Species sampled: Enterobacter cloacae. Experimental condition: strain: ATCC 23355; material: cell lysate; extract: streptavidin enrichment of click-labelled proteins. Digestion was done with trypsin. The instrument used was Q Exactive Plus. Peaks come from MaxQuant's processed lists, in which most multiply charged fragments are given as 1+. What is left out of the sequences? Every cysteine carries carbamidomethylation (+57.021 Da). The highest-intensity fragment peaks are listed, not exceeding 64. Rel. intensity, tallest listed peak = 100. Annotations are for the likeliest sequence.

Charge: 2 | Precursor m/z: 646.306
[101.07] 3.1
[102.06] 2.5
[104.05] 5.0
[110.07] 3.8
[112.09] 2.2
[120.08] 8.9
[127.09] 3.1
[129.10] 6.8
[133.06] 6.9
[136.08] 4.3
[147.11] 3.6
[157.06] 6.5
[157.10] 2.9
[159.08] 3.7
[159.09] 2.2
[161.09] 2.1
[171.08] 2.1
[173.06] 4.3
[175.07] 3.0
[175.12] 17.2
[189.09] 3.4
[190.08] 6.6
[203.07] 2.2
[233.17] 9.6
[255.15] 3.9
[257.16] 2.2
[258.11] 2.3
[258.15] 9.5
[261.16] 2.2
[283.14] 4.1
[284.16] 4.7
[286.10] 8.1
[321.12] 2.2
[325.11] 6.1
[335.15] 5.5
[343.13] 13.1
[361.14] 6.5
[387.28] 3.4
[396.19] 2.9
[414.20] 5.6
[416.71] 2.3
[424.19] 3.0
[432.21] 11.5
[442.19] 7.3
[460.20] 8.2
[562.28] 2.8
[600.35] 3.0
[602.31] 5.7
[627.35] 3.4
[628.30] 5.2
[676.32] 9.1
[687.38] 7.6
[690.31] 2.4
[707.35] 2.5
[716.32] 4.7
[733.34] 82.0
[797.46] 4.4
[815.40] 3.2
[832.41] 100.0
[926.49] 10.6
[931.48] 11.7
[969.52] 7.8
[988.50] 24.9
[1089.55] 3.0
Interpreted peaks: 175.12 [y1 +R] | 335.15 [y2 +C] | 562.28 [y4 +NI] | 676.32 [y5 +N] | 733.34 [y6 +G] | 832.41 [y7 +V] | 416.71 [y7²⁺] | 931.48 [y8 +V] | 988.50 [y9 +G] | 1089.55 [y10 +T] | 203.07 [b2 +N[Deamidated]S] | 361.14 [b4 +TG] | 460.20 [b5 +V] | 716.32 [y6-NH3] | 286.10 [b3-H2O] | 343.13 [b4-H2O] | 442.19 [b5-H2O] | 175.07 [a2] | 432.21 [a5] | 129.10 [internal-GV-CO] | 157.10 [internal-GV] | 159.08 [internal-TG] | 161.09 [internal-ST-CO] | 171.08 [internal-ST-H2O] | 189.09 [internal-ST] | 258.15 [internal-TGV] | 112.09 [imm. R-NH3]
Suggested sequence: N[Deamidated]STGVVGNNICR (prob. 99%)
Mods: deamidation on N1
Formula: C50H86N18O20S
Calculated mass: 1290.5986 Da
Matched intensity: 68%
Backbone bonds with an ion: 9 of 11
Source protein: DNA (cytosine-5-)-methyltransferase (HWQ14_02125, A0A7H8U9X6)
Position in protein: 236-247
Neutral mass: 1290.597 Da
Residues the ladder does not order: N1-S2, N9-I10